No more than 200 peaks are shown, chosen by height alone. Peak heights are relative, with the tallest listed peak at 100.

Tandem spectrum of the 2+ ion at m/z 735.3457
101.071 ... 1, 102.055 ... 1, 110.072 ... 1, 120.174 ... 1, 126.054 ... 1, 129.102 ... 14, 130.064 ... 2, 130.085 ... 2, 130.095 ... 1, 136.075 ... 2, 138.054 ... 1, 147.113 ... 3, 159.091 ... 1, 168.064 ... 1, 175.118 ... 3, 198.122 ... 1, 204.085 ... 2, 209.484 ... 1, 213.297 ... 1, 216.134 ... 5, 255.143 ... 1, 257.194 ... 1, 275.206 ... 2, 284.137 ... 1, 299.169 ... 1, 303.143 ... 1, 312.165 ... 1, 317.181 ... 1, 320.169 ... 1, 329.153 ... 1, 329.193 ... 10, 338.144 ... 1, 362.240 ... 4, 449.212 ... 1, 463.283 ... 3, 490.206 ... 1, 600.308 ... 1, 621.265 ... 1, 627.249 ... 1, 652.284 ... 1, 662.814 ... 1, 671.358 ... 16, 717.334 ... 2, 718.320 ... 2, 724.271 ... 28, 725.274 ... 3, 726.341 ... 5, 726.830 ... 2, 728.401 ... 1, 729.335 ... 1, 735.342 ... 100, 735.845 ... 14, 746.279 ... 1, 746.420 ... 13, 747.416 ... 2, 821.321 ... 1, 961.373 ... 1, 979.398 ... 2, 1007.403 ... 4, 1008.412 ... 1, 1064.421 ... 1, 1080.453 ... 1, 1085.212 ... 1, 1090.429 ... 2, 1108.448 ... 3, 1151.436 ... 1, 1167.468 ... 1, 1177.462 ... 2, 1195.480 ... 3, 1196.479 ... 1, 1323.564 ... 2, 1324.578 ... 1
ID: YREC[Carbamidomethyl]DPWTSKK
Reliability: 99%
Runners-up: n/a
Theoretical neutral mass: 1468.6769 Da
Precursor error: -0.0 ppm
Matched intensity: 80%
From protein: Sodium-coupled monocarboxylate transporter 1 (Slc5a8, Q8BYF6)
Residues: 305-315
Protein's organism: Mus musculus
Ions assigned: precursor++ = 735.342; b(5) = 724.271; y(1)-H2O = 129.102; precursor++ M+1 = 735.845; y(6) = 746.420; int SK = 216.134; precursor-H2O++ = 726.341; b(7) = 1007.403; y(3) = 362.240; b(5) M+1 = 725.274; y(1) = 147.113; b(9) = 1195.480; b(8) = 1108.448; y(4) = 463.283; y(2) = 275.206; y(1)-NH3 = 130.085; b(10) = 1323.564; precursor-NH3++ = 726.830; imm(Y) = 136.075; b(8)-H2O = 1090.429; b(9)-H2O = 1177.462; y(6)-H2O = 728.401; int PWTSK = 600.308; b(6) = 821.321; int PW = 284.137; b(10) M+1 = 1324.578; a(8) = 1080.453; y(2)-H2O = 257.194; imm(W) = 159.091; b(2)-NH3 = 303.143; b(9) M+1 = 1196.479; b(2) = 320.169; b(7) M+1 = 1008.412; int TSK = 317.181; int SK-H2O = 198.122; imm(E) = 102.055; int TSK-H2O = 299.169; b(3) = 449.212

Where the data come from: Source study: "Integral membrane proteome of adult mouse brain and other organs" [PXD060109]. Species: Mus musculus. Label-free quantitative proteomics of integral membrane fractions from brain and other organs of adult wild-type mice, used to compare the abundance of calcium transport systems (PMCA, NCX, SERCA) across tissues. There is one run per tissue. Conditions of this sample: genotype: wild type; material: kidney; extract: integral membrane fraction (carbonate-extracted); time: adult. Protein digestion was performed with trypsin.